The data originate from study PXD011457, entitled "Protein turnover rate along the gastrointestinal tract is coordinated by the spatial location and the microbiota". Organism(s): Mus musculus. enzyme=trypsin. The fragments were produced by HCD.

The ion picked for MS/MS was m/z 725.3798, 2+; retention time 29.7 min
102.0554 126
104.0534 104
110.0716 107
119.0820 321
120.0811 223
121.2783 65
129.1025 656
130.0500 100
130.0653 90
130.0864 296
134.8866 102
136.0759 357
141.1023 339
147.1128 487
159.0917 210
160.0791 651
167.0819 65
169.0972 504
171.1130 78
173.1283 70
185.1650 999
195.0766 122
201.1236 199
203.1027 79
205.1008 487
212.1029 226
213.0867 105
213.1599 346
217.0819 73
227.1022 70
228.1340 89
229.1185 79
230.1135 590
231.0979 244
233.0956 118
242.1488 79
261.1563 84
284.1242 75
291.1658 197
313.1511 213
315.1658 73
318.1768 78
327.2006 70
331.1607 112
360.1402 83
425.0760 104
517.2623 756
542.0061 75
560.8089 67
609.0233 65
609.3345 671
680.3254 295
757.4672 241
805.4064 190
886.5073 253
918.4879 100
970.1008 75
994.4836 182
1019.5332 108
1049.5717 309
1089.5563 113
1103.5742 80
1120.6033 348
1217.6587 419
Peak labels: E immonium = 102.06, M immonium = 104.05, y1-H2O = 129.10, y1-NH3 = 130.09, Y immonium = 136.08, y1 = 147.11, a2 = 205.10, internal AVG = 228.13, b2 = 233.10, y2 = 261.16, y3 = 318.18, b9 2+ = 517.26, y10 2+ = 560.81, y11 2+ = 609.33, y7 = 757.47, y8 = 886.51, y9 = 1049.57, y10-NH3 = 1103.57, y10 = 1120.60, y11 = 1217.66
Interpretation: MTPAYEIRAVGNK [99%]
Modifications: none
Matched intensity: 42%
Bonds covered: 9 of 12
Protein's organism: Mus musculus
Neutral mass: 1448.745 Da
Order taken from the database: M1-T2, I7-A9
Probable co-eluting peptide: TQTVTISDTANAVK (2+), giving b2 = 230.11, b3 = 331.16, y8 = 805.41, y9 = 918.49, y10 = 1019.53